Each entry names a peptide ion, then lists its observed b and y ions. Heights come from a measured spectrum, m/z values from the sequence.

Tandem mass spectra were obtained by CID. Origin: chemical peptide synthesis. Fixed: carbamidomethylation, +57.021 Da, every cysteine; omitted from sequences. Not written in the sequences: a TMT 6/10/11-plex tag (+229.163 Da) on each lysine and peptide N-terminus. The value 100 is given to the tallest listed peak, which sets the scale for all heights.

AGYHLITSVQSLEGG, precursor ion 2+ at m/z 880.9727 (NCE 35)
301.2073 2 b1+
358.2288 1 b2+
462.2195 2 y5+
493.2870 6 b7++
521.2921 3 b3+
536.8030 4 b8++
586.3373 5 b9++
590.2780 4 y6+
620.8303 1 y12++
650.3666 35 b10++
658.3510 12 b4+
689.3464 6 y7+
693.8826 26 b11++
702.3619 2 y13++
730.8726 5 y14++
750.4246 12 b12++
771.4351 25 b5+
776.3785 2 y8+
814.9459 100 b13++
843.4567 47 b14++
884.5192 12 b6+
985.5668 12 b7+
990.5102 3 y10+
1072.5989 4 b8+
1103.5942 1 y11+
1171.6672 11 b9+
1240.6532 2 y12+
1299.7258 9 b10+
1386.7579 2 b11+

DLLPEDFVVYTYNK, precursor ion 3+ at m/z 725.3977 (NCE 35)
376.2757 22 y1+
377.7185 6 y4++
459.2502 12 y5++
490.3187 100 y2+
508.7843 7 y6++
558.3185 3 y7++
571.3653 16 b3+
631.8528 3 y8++
653.3820 58 y3+
668.4180 3 b4+
689.3662 6 y9++
753.8875 12 y10++
754.4297 34 y4+
797.4606 3 b5+
912.4876 12 b6+
917.4930 31 y5+
1016.5614 9 y6+
1059.5560 16 b7+
1158.6244 19 b8+
1257.6929 16 b9+
1420.7561 1 b10+

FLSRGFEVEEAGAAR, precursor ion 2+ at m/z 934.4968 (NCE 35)
377.2386 30 b1+
445.2518 80 y5+
490.3227 30 b2+
574.2944 60 y6+
647.8533 10 b9++
703.3369 20 y7+
712.3746 20 b10++
733.4558 40 b4+
746.3812 20 y14++
747.8931 20 b11++
776.4039 50 b12++
802.4053 100 y8+
811.9224 40 b13++
847.4410 80 b14++
1066.5883 80 b7+
1078.5164 10 y10+
1135.5378 90 y11+
1294.6993 70 b9+
1378.6710 20 y13+
1423.7419 80 b10+
1491.7550 20 y14+
1494.7791 10 b11+
1622.8376 10 b13+
1693.8748 60 b14+

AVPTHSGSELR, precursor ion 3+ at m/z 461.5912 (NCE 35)
175.1190 12 y1+
209.1264 2 y3++
252.6425 3 y4++
288.2030 87 y2+
301.2073 5 b1+
324.6692 2 y6++
368.2212 47 b5++
393.1987 41 y7++
400.2757 28 b2+
411.7372 37 b6++
417.2456 12 y3+
440.2479 81 b7++
443.7225 27 y8++
483.7639 9 b8++
492.2489 5 y9++
497.3285 6 b3+
504.2776 11 y4+
541.7831 5 y10++
548.2852 81 b9++
561.2991 46 y5+
598.3762 68 b4+
604.8273 9 b10++
648.3311 100 y6+
735.4351 4 b5+
785.3900 7 y7+
886.4377 2 y8+

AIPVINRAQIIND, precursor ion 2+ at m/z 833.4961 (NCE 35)
301.2073 25 b1+
414.2914 41 b2+
415.2299 6 y7++
497.3240 2 b7++
511.3441 1 b3+
532.8425 3 b8++
596.8718 13 b9++
610.4125 7 b4+
653.4139 19 b10++
709.9559 32 b11++
723.4966 6 b5+
766.9774 35 b12++
943.4955 5 y8+
993.6407 1 b7+
1056.5796 5 y9+
1064.6777 2 b8+
1155.6481 2 y10+
1192.7363 3 b9+
1252.7008 100 y11+
1305.8204 3 b10+
1365.7849 6 y12+
1418.9045 2 b11+

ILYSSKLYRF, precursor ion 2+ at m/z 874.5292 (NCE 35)
322.1874 3 y2+
343.2543 40 b1+
456.3383 44 b2+
478.3000 1 y5++
485.2507 5 y3+
565.3320 2 y7++
575.8654 6 b6++
598.3348 10 y4+
619.4017 17 b3+
632.4075 8 b7++
646.8636 3 y8++
703.4057 10 y9++
706.4337 10 b4+
713.9391 20 b8++
791.9897 100 b9++
793.4657 11 b5+
955.5927 5 y5+
1042.6246 13 y6+
1129.6567 32 y7+
1150.7236 5 b6+
1263.8077 8 b7+
1292.7201 42 y8+
1405.8041 55 y9+
1426.8710 7 b8+